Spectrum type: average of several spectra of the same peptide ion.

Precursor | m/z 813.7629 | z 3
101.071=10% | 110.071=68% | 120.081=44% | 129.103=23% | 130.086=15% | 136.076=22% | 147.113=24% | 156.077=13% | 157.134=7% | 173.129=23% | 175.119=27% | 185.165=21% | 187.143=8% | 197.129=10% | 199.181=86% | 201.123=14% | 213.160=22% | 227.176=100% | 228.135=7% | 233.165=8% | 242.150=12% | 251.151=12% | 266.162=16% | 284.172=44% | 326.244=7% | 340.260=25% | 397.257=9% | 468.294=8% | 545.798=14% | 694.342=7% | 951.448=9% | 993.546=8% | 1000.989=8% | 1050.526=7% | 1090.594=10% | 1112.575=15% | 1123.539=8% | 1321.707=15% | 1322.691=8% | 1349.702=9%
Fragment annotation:
  147.113 y(1)
  284.172 y(2)
  397.257 y(3)
  468.294 y(4)
  993.546 y(9)
  1090.594 y(10)
  545.798 y(10)²⁺
  951.448 y(18)²⁺
  1000.989 y(19)²⁺
  1050.526 y(20)²⁺
  227.176 b(2)
  340.260 b(3)
  1349.702 b(13)
  129.103 y(1)-H2O
  130.086 y(1)-NH3
  266.162 y(2)-H2O
  199.181 a(2)
  1321.707 a(13)
  173.129 internal-VT-CO
  185.165 internal-IV-CO
  201.123 internal-VT
  213.160 internal-IV
  242.150 internal-AVA
  251.151 internal-LH
  326.244 internal-LIV
  101.071 Q immonium
  110.071 H immonium
  1322.691 a(13) 13C
Rank 1: LLIVVTSTQGEGEPPEEAVALHK and a sodium ion in place of a proton (+21.982 Da), position not fixed by the fragments 90%
Protein: Sulfite reductase [NADPH] flavoprotein alpha-component (cysJ, P38038)

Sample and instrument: Derived from Escherichia coli. Fragment ions were generated by HCD.